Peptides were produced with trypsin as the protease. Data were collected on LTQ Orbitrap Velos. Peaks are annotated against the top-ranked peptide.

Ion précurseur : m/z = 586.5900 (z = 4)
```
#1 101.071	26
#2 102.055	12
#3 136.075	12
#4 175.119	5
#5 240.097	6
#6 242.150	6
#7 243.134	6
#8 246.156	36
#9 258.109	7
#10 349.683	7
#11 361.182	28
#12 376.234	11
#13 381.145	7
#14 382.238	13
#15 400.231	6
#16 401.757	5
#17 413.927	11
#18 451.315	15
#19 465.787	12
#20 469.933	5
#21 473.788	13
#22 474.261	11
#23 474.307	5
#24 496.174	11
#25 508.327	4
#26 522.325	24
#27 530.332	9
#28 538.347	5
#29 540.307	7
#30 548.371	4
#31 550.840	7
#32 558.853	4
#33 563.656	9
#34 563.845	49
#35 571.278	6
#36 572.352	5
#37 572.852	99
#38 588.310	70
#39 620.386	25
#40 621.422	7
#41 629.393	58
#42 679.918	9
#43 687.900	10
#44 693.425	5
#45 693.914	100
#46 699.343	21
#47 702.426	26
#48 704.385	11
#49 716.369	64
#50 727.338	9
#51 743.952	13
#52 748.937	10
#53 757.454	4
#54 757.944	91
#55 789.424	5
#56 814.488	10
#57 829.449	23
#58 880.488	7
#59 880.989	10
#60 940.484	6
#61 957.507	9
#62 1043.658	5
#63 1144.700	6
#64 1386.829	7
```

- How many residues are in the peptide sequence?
  A total of 17 residues.

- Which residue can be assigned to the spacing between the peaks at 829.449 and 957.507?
  The residue mass of glutamine (Q) is 128.059, which matches the gap of 128.058.

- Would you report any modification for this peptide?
  Yes, it has an iTRAQ 8-plex tag on the N-terminus.

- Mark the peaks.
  {"y1": 175.119, "y2": 246.156, "y3": 361.182, "y4": 474.261, "y5": 588.310, "y6": 716.369, "y7": 829.449, "y8": 957.507, "b4²⁺": 401.757, "b5²⁺": 465.787, "b6": 1043.658, "b6²⁺": 522.325, "b7": 1144.700, "b7²⁺": 572.852, "b8²⁺": 629.393, "b9": 1386.829, "b9²⁺": 693.914, "b10²⁺": 757.944, "b11²⁺": 814.488, "y5-NH3": 571.278, "y6-NH3": 699.343, "y6-H2O²⁺": 349.683, "y8-NH3": 940.484, "b7-H2O²⁺": 563.845, "b8-H2O²⁺": 620.386, "b10-H2O²⁺": 748.937, "internal EQ-H2O": 240.097, "internal QL": 242.150, "internal LE": 243.134, "internal EQ": 258.109, "imm Q": 101.071, "imm E": 102.055}

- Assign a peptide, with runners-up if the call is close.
  (+304.21)-IRLDQLTLEQLQNIDAR [99%]

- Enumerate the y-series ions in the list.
  y1, y2, y3, y4, y5, y6, y7 and y8.

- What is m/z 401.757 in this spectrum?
  m/z: 401.757 | Ion: b4²⁺ | Description: the first 4 residues (IRLD), charge 2+

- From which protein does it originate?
  Argininosuccinate lyase (PHATRDRAFT_34526, B7FV31), residues 381 to 397.

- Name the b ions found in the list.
  b4, b5, b6, b7, b8, b9, b10 and b11.